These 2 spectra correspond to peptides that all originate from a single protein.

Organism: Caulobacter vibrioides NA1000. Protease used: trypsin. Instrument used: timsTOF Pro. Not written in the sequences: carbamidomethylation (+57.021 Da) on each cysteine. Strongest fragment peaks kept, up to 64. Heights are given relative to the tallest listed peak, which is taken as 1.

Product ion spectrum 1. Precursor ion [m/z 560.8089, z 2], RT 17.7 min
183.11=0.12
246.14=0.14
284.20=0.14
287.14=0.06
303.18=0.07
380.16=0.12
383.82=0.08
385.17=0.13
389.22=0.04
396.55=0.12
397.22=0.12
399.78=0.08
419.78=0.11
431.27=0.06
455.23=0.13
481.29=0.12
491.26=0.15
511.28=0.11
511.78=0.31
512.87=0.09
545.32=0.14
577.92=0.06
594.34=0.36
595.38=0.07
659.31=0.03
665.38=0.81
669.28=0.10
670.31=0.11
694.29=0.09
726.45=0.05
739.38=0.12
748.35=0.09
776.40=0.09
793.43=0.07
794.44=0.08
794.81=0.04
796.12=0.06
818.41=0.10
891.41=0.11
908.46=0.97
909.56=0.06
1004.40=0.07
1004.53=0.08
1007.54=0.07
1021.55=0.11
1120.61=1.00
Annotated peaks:
| m/z | ion |
|---|---|
| 303.18 | y3 +AGR |
| 431.27 | y4 +K |
| 594.34 | y5 +Y |
| 665.38 | y6 +A |
| 793.43 | y7 +Q |
| 397.22 | y7²⁺ |
| 908.46 | y8 +D |
| 1021.55 | y9 +L |
| 511.28 | y9²⁺ |
| 776.40 | y7-NH3 |
| 1004.53 | y9-NH3 |
| 491.26 | internal QAYK |
Candidate sequences:
* VLDQAYKAGR | 0.99

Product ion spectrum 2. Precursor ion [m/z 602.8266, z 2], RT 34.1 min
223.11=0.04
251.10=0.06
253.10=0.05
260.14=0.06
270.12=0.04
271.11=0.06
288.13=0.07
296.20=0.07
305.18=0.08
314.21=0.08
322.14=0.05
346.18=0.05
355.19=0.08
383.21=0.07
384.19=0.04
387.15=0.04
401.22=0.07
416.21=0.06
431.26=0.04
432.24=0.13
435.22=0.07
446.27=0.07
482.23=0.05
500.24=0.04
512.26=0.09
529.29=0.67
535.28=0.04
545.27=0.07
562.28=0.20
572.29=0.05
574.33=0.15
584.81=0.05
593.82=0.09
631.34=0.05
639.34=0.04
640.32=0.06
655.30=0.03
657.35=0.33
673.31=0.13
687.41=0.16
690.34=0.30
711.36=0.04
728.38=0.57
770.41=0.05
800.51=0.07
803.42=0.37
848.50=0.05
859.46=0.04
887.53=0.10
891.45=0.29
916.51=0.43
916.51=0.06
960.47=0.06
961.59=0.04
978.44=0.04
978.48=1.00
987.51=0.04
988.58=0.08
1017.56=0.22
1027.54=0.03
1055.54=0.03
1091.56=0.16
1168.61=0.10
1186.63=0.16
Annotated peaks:
| m/z | ion |
|---|---|
| 432.24 | y3 +AWR |
| 529.29 | y4 +P |
| 657.35 | y5 +Q |
| 728.38 | y6 +A |
| 891.45 | y7 +Y |
| 978.48 | y8 +S |
| 1091.56 | y9 +L |
| 314.21 | b3 +ILS |
| 512.26 | y4-NH3 |
| 640.32 | y5-NH3 |
| 711.36 | y6-NH3 |
| 960.47 | y8-H2O |
| 296.20 | b3-H2O |
| 593.82 | parent-H2O²⁺ |
| 223.11 | internal SY-CO |
| 251.10 | internal SY |
| 322.14 | internal SYA |
| 435.22 | internal LSYA |
Candidate sequences:
* ILSYAQPAWR | 0.99

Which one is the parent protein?
Adenylosuccinate synthetase (purA, B8H3C9).

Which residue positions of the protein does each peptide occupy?
ILSYAQPAWR (195-204), VLDQAYKAGR (205-214).

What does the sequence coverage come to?
20 of its 428 residues (5%).